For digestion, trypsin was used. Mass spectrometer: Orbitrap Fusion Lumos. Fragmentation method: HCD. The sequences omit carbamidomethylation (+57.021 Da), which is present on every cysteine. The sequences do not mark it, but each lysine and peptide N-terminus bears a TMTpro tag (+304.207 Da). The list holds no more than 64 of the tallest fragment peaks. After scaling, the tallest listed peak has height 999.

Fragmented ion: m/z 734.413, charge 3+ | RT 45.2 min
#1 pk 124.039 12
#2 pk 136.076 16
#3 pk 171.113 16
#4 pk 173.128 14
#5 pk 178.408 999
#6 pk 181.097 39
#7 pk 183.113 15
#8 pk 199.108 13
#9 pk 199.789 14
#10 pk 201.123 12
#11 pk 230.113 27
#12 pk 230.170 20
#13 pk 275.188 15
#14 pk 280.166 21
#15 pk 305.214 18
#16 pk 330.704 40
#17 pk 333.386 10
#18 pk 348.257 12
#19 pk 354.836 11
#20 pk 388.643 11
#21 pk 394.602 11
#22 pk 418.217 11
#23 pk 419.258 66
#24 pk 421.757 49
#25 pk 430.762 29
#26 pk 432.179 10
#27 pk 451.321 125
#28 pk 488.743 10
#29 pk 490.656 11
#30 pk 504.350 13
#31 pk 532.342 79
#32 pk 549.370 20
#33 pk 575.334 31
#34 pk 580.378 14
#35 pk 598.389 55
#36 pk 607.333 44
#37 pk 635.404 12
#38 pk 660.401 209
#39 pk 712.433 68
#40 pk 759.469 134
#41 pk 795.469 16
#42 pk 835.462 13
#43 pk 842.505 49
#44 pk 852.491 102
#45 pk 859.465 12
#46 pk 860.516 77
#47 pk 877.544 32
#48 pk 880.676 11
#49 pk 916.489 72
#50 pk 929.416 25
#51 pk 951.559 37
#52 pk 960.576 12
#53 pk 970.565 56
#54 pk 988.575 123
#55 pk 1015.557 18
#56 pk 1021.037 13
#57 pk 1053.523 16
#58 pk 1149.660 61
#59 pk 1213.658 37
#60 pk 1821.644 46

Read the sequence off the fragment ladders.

Precursor at m/z 734.413 and 3+, hence neutral mass 2200.217 Da.

Reading the y ions from the C-terminus, with water plus a proton (19.018) as the start:
y1 451.321: +432.303 = K(+304.21)
y2 598.389: +147.068 = F
y3 712.433: +114.044 = N
y4 859.465: +147.032 = M(+15.99)
y5 916.489: +57.024 = G
y6 1015.557: +99.068 = V
y8 1213.658: +198.101 = a gap, perhaps P + T
From the final y ion to the whole peptide (MH+): 987.57 = a stretch that the mass alone does not identify

Stepping through the b ions from the N-terminus, beginning from a proton (1.007):
b1 419.258: +418.251 = N with the terminal +304.21
b2 532.342: +113.084 = L/I
b3 660.401: +128.059 = Q
b4 759.469: +99.068 = V
b5 860.516: +101.047 = T
b6 988.575: +128.059 = Q

From these steps alone: NLQVTQ[gap 198.101]VGM[+15.9949]NFK. Each L may be isoleucine.

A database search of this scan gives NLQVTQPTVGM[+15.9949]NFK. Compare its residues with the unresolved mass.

PT accounts for the 198.101 gap (calc. 198.100).
The peptide's calculated mass is 2200.217 Da.

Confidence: secure, 99%
What each peak is: 451.321 (y1 +K), 598.389 (y2 +F), 712.433 (y3 +N), 859.465 (y4 +M[+15.9949]), 916.489 (y5 +G), 1015.557 (y6 +V), 1213.658 (y8 +PT), 607.333 (y8²⁺), 419.258 (b1 +N), 532.342 (b2 +L), 660.401 (b3 +Q), 759.469 (b4 +V), 860.516 (b5 +T), 988.575 (b6 +Q), 580.378 (y2-H2O), 795.469 (y4-CH4SO), 852.491 (y5-CH4SO), 951.559 (y6-CH4SO), 1149.660 (y8-CH4SO), 575.334 (y8-CH4SO²⁺), 842.505 (b5-H2O), 970.565 (b6-H2O), 504.350 (a2), 960.576 (a6), 305.214 (whole tag)